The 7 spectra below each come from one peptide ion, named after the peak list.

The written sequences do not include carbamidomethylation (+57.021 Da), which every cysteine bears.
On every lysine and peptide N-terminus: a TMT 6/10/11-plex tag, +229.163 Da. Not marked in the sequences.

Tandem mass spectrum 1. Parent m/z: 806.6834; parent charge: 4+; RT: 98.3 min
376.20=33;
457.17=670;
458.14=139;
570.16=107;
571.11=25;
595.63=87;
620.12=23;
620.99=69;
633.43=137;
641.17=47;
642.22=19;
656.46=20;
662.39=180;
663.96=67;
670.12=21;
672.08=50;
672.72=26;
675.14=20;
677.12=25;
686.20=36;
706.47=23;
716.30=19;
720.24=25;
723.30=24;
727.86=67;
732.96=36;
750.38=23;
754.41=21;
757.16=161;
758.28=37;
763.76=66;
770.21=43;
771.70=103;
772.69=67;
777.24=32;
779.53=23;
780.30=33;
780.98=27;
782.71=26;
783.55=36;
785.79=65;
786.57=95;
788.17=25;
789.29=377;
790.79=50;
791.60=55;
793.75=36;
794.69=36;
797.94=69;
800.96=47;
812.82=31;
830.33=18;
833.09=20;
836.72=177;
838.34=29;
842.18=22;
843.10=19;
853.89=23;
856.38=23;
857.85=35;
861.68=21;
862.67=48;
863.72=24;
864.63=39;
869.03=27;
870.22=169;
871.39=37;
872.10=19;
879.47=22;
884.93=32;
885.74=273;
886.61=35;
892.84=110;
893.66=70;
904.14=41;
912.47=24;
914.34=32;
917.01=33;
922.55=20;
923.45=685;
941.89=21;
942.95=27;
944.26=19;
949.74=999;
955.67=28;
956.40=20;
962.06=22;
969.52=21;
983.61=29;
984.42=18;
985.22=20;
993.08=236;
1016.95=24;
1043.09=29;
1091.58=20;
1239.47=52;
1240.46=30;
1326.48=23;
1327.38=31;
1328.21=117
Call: YIHPQQEAFSIQLISPVSWEAIPNAR (confidence 99%)
Elemental formula: C146[13C]4H228N37[15N]O41
Error: +0.5 ppm
Backbone bonds with an ion: 7 of 25
From protein: Cleavage and polyadenylation specificity factor subunit 1 (Cpsf1, Q9EPU4)
Measured neutral mass: 3222.704 Da
What each peak is:
| m/z | ion |
|---|---|
| 457.17 | y(4) |
| 458.14 | y(4) isotope |
| 570.16 | y(5) |
| 571.11 | y(5) isotope |
| 836.72 | b(12)++ |
| 892.84 | b(13)++ |
| 949.74 | b(14)++ |
| 956.40 | y(8) |
| 993.08 | b(15)++ |

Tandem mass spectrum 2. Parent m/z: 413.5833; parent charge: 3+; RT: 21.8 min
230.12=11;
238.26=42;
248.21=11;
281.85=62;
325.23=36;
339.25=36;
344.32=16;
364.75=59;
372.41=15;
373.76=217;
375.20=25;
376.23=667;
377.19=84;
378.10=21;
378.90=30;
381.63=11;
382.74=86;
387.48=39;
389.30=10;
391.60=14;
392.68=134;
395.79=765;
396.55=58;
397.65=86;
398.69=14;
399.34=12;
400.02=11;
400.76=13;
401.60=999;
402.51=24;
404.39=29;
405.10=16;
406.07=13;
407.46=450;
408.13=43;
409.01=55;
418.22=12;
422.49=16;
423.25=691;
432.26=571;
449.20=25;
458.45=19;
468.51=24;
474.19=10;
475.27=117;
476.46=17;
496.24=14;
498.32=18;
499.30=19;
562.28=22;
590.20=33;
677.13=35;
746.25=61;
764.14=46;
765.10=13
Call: TTSASSVK (confidence 98%)
Elemental formula: C47[13C]8H97N11[15N]2O18
Error: -0.2 ppm
Backbone bonds with an ion: 4 of 7
From protein: Microtubule-associated protein 4 (Map4, P27546)
Measured neutral mass: 1237.728 Da
What each peak is:
| m/z | ion |
|---|---|
| 238.26 | y(2)++ |
| 325.23 | y(4)++ |
| 339.25 | b(5)++ |
| 373.76 | b(6)-H2O++ |
| 376.23 | y(1) |
| 377.19 | y(1) isotope |
| 382.74 | b(6)++ |
| 407.46 | parent-H2O+++ |
| 423.25 | b(7)-H2O++ |
| 432.26 | b(2) or b(7)++ |
| 475.27 | y(2) |
| 476.46 | y(2) isotope |
| 562.28 | y(3) |
| 590.20 | b(4) |

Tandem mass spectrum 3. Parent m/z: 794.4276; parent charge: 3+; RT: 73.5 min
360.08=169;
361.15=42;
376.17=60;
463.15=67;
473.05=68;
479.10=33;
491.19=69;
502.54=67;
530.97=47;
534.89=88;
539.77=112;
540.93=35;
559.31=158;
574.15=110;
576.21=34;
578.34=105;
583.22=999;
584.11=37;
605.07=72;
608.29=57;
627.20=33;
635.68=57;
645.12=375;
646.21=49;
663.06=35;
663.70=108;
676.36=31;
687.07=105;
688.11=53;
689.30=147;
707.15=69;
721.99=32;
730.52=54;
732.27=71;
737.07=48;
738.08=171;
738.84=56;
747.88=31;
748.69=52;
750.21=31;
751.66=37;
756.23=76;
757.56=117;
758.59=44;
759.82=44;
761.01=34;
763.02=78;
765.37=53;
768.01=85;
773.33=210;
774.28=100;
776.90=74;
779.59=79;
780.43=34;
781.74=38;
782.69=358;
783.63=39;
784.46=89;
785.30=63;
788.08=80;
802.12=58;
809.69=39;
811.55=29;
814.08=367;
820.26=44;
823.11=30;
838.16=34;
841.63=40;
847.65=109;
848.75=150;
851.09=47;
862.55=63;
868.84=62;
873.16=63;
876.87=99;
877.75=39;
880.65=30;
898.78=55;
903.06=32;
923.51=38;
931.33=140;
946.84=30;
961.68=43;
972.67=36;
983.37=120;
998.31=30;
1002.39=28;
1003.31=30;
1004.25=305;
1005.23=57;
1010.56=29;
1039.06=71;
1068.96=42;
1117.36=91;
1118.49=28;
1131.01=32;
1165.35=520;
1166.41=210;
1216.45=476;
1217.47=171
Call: TNTVPFDLVPHEDGVAVSVR (confidence 99%)
Elemental formula: C103[13C]4H170N27[15N]O33
Error: +0.8 ppm
Backbone bonds with an ion: 8 of 19
From protein: Mitochondrial ubiquitin ligase activator of NFKB 1 (Mul1, Q8VCM5)
Measured neutral mass: 2380.261 Da
What each peak is:
| m/z | ion |
|---|---|
| 534.89 | y(10)++ |
| 559.31 | b(8)++ |
| 583.22 | y(11)++ |
| 645.12 | b(4) |
| 646.21 | b(4) isotope |
| 687.07 | y(7) |
| 688.11 | y(7) isotope |
| 689.30 | y(13)++ |
| 847.65 | b(13)++ |
| 876.87 | b(14)++ |
| 931.33 | y(9) |
| 1004.25 | b(7) |
| 1005.23 | b(7) isotope |
| 1117.36 | b(8) |
| 1118.49 | b(8) isotope |
| 1165.35 | y(11) |
| 1166.41 | y(11) isotope |
| 1216.45 | b(9) |
| 1217.47 | b(9) isotope |

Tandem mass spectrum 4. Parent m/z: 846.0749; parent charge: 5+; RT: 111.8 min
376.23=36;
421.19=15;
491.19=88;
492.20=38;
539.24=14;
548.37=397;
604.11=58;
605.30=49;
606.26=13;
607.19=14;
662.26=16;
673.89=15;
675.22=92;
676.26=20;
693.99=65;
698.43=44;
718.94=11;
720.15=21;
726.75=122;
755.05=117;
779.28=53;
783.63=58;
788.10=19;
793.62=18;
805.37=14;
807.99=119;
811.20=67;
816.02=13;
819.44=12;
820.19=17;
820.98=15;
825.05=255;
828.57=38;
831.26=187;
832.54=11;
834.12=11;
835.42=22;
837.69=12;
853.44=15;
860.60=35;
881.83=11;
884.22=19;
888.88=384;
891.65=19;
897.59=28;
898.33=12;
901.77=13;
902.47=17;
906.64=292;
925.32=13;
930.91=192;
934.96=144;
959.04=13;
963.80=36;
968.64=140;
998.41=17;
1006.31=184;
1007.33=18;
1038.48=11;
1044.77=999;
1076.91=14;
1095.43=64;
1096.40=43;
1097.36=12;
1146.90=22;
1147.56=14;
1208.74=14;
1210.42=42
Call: HKPWLEPTYHGIVTENDNTVLLDPPLIALDK (confidence 99%)
Elemental formula: C187[13C]12H312N43[15N]3O54
Error: -0.3 ppm
Backbone bonds with an ion: 8 of 30
From protein: Calsyntenin-1 (Clstn1, Q9EPL2)
Measured neutral mass: 4225.338 Da
What each peak is:
| m/z | ion |
|---|---|
| 376.23 | y(1) |
| 491.19 | y(2) |
| 492.20 | y(2) isotope |
| 548.37 | y(8)++ |
| 604.11 | y(3) |
| 675.22 | y(4) |
| 676.26 | y(4) isotope |
| 930.91 | b(20)+++ |
| 968.64 | b(21)+++ |
| 1006.31 | b(22)+++ |
| 1044.77 | b(23)+++ |
| 1095.43 | y(8) |
| 1096.40 | y(8) isotope |
| 1210.42 | y(9) |

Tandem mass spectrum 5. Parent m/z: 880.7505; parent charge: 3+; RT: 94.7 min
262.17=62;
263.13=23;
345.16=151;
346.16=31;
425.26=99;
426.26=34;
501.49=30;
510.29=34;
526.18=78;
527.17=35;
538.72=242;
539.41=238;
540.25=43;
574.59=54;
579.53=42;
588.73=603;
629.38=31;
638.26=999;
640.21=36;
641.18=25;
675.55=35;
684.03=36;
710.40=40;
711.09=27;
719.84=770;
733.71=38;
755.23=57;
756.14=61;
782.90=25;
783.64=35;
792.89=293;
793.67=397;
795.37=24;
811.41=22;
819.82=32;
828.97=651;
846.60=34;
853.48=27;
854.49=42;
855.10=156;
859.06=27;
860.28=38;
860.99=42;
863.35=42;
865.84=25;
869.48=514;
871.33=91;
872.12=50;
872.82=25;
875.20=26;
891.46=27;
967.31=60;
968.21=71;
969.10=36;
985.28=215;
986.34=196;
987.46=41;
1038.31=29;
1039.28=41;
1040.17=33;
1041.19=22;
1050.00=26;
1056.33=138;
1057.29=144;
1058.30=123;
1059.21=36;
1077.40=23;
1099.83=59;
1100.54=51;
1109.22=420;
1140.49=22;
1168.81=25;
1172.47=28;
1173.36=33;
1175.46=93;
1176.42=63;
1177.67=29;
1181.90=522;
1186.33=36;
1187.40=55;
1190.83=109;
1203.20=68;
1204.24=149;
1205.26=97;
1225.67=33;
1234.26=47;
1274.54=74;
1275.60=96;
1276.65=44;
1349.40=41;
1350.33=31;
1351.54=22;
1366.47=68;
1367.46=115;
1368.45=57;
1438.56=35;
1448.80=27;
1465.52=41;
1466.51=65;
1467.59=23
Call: DPPPPGTQGVVYFADDDNTYSR (confidence 99%)
Elemental formula: C114[13C]4H171N28[15N]O40
Error: -1.7 ppm
Backbone bonds with an ion: 15 of 21
From protein: Galactosylgalactosylxylosylprotein 3-beta-glucuronosyltransferase 3 (B3gat3, P58158)
Measured neutral mass: 2639.230 Da
What each peak is:
| m/z | ion |
|---|---|
| 262.17 | y(2) |
| 345.16 | b(1) |
| 425.26 | y(3) |
| 426.26 | y(3) isotope |
| 526.18 | y(4) |
| 527.17 | y(4) isotope |
| 538.72 | b(9)++ |
| 539.41 | b(3) |
| 540.25 | b(3) isotope |
| 638.26 | b(11)++ |
| 640.21 | y(5) |
| 719.84 | b(12)++ |
| 755.23 | y(6) |
| 782.90 | y(13)++ |
| 792.89 | b(13)++ |
| 811.41 | y(14)++ |
| 891.46 | b(7) |
| 967.31 | y(8)-H2O |
| 985.28 | y(8) |
| 1038.31 | y(9)-H2O |
| 1056.33 | y(9) |
| 1175.46 | b(10) |
| 1176.42 | b(10) isotope |
| 1274.54 | b(11) |
| 1366.47 | y(11) |
| 1465.52 | y(12) |

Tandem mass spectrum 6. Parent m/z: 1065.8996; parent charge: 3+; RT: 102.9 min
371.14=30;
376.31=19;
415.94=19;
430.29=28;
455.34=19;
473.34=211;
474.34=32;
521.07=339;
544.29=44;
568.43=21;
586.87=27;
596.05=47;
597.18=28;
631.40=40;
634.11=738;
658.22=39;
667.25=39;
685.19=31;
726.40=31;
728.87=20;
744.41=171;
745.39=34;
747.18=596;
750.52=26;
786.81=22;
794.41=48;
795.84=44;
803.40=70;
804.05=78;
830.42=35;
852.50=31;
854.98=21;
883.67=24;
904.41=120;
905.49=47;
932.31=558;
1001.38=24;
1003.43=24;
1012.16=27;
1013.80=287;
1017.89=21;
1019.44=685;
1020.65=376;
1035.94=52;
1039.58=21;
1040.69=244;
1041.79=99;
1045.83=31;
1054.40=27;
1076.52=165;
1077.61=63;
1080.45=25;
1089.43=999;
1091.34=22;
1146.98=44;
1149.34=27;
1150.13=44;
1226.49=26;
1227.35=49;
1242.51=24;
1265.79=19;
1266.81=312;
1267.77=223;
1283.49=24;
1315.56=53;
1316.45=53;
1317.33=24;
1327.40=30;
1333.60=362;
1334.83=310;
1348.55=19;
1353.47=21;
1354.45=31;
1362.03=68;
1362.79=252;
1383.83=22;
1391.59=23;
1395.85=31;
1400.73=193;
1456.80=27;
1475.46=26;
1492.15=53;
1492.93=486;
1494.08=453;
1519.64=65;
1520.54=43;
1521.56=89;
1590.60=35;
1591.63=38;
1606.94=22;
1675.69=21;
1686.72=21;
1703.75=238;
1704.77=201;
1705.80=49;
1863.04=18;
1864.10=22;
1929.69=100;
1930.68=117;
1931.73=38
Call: SLNSLCDGPCPCLPEPEPLKPK (confidence 99%)
Elemental formula: C131[13C]12H234N31[15N]3O41S3
Error: +0.7 ppm
Backbone bonds with an ion: 18 of 21
From protein: Testican-1 (Spock1, Q62288)
Measured neutral mass: 3194.677 Da
What each peak is:
| m/z | ion |
|---|---|
| 376.31 | y(1) |
| 430.29 | b(2) |
| 455.34 | y(2)-H2O |
| 473.34 | y(2) |
| 474.34 | y(2) isotope |
| 521.07 | y(5)++ |
| 544.29 | b(3) |
| 631.40 | b(4) |
| 634.11 | y(7)++ |
| 744.41 | b(5) |
| 745.39 | b(5) isotope |
| 747.18 | y(9)++ |
| 786.81 | b(12)-H2O++ |
| 795.84 | b(12)++ |
| 852.50 | b(13)++ |
| 883.67 | y(11)++ |
| 904.41 | b(6) |
| 905.49 | b(6) isotope |
| 932.31 | y(12)++ |
| 1001.38 | b(7)-H2O |
| 1012.16 | y(13)++ |
| 1013.80 | b(16)++ |
| 1019.44 | b(7) |
| 1040.69 | y(5) |
| 1041.79 | y(5) isotope |
| 1076.52 | b(8) |
| 1077.61 | b(8) isotope |
| 1089.43 | y(15)++ |
| 1266.81 | y(7) |
| 1267.77 | y(7) isotope |
| 1315.56 | b(10)-H2O |
| 1333.60 | b(10) |
| 1383.83 | y(20)++ |
| 1395.85 | y(8) |
| 1492.93 | y(9) |
| 1494.08 | y(9) isotope |
| 1590.60 | b(12) |
| 1591.63 | b(12) isotope |
| 1686.72 | b(13)-NH3 |
| 1703.75 | b(13) |
| 1704.77 | b(13) isotope |
| 1863.04 | y(12) |
| 1864.10 | y(12) isotope |
| 1929.69 | b(15) |
| 1930.68 | b(15) isotope |

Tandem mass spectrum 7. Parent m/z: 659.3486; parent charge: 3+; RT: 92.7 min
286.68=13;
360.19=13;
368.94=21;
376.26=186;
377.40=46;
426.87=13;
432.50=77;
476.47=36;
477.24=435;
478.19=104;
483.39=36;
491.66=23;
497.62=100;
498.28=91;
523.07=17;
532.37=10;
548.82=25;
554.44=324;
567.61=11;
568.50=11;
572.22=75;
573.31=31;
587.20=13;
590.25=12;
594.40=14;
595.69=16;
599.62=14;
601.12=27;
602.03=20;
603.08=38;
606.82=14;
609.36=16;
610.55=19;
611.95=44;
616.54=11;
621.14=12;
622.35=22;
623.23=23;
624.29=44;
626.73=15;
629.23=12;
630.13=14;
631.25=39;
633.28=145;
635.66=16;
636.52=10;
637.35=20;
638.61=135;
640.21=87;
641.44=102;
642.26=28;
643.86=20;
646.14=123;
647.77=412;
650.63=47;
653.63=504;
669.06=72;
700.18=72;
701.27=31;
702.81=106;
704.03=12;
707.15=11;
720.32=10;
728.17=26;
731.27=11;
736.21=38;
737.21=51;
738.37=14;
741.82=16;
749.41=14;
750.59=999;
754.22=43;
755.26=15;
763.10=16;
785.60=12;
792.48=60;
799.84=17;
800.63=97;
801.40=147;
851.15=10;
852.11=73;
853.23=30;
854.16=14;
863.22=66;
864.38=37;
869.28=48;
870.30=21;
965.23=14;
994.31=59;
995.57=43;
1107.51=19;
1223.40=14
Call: NAWVYMLDNYTK (confidence 99%)
Elemental formula: C86[13C]8H140N18[15N]2O24S
Error: -2.0 ppm
Backbone bonds with an ion: 9 of 11
From protein: Methylsterol monooxygenase 1 (Msmo1, Q9CRA4)
Measured neutral mass: 1975.024 Da
What each peak is:
| m/z | ion |
|---|---|
| 376.26 | y(1) |
| 377.40 | y(1) isotope |
| 477.24 | y(2) |
| 478.19 | y(2) isotope |
| 491.66 | y(6)++ |
| 497.62 | b(6)++ |
| 554.44 | b(7)++ |
| 601.12 | b(3) |
| 611.95 | b(8)++ |
| 623.23 | y(3)-NH3 |
| 638.61 | y(8)++ |
| 640.21 | y(3) |
| 653.63 | parent-H2O+++ |
| 700.18 | b(4) |
| 701.27 | b(4) isotope |
| 736.21 | y(4)-H2O |
| 737.21 | y(4)-NH3 |
| 738.37 | y(4)-NH3 isotope |
| 750.59 | b(10)++ |
| 754.22 | y(4) |
| 755.26 | y(4) isotope |
| 800.63 | b(11)++ |
| 863.22 | b(5) |
| 864.38 | b(5) isotope |
| 869.28 | y(5) |
| 870.30 | y(5) isotope |
| 994.31 | b(6) |

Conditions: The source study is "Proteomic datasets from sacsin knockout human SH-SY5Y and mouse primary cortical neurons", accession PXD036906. Sample: Mus musculus. Lysates acetone precipitated, reduced, alkylated, trypsin digested, TMT labelled and mixed, high pH reversed-phase fractionated into 24 concatenated fractions; nanoLC C18 on Orbitrap Fusion Lumos in SPS-MS3 mode. The sample was digested using trypsin. Method used for fragmentation: CID. MS2 resolution: low (0.5 m/z tolerance).